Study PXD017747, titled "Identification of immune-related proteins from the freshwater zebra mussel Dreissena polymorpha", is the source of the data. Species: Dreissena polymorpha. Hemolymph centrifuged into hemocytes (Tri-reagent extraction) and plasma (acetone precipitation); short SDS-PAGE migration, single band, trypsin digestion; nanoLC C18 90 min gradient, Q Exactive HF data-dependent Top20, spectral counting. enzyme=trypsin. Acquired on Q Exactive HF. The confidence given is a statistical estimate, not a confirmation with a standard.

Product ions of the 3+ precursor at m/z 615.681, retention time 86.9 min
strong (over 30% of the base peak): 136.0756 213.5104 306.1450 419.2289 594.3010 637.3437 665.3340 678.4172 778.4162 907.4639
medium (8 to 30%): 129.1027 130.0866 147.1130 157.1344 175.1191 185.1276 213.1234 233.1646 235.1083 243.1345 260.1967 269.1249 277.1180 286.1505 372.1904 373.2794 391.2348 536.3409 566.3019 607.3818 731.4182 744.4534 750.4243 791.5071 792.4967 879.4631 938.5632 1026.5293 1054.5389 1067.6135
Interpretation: ERPPNAIEFLAAYLLK
Confidence: confident
Mods: none
Formula: C87H137N21O23
Calculated monoisotopic mass: 1844.0196 Da
Protein match: Dpy-30-like protein (DPMN_101677, A0A9D4LLK8)
Position in protein: 76-91
Neutral mass: 1844.021 Da
Order not shown by the fragments: E1-R2, P3-N5
Peak labels: 147.1130: y1, 260.1967: y2, 373.2794: y3, 536.3409: y4, 607.3818: y5, 678.4172: y6, 791.5071: y7, 938.5632: y8, 1067.6135: y9, 286.1505: b2, 594.3010: b5, 665.3340: b6, 778.4162: b7, 907.4639: b8, 1054.5389: b9, 129.1027: y1-H2O, 130.0866: y1-NH3, 269.1249: b2-NH3, 566.3019: a5, 637.3437: a6, 750.4243: a7, 879.4631: a8, 1026.5293: a9, 157.1344: internal AI-CO, 185.1276: internal AI, 235.1083: internal AY, 243.1345: internal IE, 277.1180: internal EF, 306.1450: internal AAY, 419.2289: internal LAAY, 136.0756: imm Y